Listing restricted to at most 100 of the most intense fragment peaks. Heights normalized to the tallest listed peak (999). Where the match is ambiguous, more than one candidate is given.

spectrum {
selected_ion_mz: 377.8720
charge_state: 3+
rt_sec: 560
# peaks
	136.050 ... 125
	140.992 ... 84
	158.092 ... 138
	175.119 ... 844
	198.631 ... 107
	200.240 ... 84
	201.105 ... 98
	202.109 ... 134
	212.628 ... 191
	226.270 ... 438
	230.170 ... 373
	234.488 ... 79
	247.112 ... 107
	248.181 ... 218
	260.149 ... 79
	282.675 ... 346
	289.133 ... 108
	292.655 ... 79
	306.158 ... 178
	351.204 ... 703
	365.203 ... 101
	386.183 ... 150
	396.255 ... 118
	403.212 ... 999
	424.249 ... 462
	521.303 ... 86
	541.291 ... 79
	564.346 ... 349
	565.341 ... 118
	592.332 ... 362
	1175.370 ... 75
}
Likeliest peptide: [TMT6plex]-H[Carbamidomethyl]PAHPMR - 0.90
Mods: a TMT 6/10/11-plex tag on the N-terminus and carbamidomethylation on H1 | Chemical formula: C46[13C]4H79N16[15N]O11S | Precursor mass error: -2.5 ppm | Matched intensity: 62% | Bond coverage: 6 of 6 | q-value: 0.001 | Neutral mass: 1130.594 Da
Interpreted peaks: y1 +R (175.119), y2 +M (306.158), y3 +P (403.212), y3 2+ (202.109), b1 +[TMT6plex]-H[Carbamidomethyl] (424.249), b1 2+ (212.628), b2 +P (521.303), b3 +A (592.332), b4 2+ +H (365.203), y1-NH3 (158.092), y2-NH3 (289.133), y3-NH3 (386.183), a1 (396.255), a3 (564.346), intact tag (230.170)

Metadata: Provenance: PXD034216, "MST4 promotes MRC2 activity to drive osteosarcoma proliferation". The analysed material came from Homo sapiens. Conditions of this sample: strain: SaOS-2; material: osteosarcoma cells; tmt mix: MST4 overexpression and empty vector control, three replicates each. The peptides result from digestion with trypsin. Instrument and fragmentation method: Orbitrap Fusion, HCD.